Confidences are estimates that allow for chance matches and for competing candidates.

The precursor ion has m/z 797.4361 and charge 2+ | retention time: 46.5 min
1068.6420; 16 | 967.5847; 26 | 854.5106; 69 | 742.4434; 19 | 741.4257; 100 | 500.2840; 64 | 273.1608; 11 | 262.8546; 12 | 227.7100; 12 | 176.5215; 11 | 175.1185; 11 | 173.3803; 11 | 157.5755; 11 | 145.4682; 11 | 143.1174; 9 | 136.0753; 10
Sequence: GFFSSTLLGAIPIDR
Conf.: 0.90
Mods: none | Formula: C74H116N18O21 | Intensity explained: 71% | Organism: Ferrimicrobium acidiphilum | Observed mass: 1592.858 Da
Identified fragments:
1068.6420; 16 y10 | 967.5847; 26 y9 | 854.5106; 69 y8 | 742.4434; 19 ? | 741.4257; 100 y7 | 500.2840; 64 y4 | 273.1608; 11 ? | 262.8546; 12 ? | 227.7100; 12 ? | 176.5215; 11 ? | 175.1185; 11 y1 | 173.3803; 11 ? | 157.5755; 11 ? | 145.4682; 11 ? | 143.1174; 9 ? | 136.0753; 10 ?

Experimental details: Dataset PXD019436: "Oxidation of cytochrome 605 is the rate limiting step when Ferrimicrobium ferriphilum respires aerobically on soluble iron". Material from Ferrimicrobium acidiphilum DSM 19497 was analysed. The sample: strain: DSM 19497; material: cells. Digestion of the proteins employed trypsin. The instrument in this experiment was Orbitrap Fusion; ions were fragmented by HCD.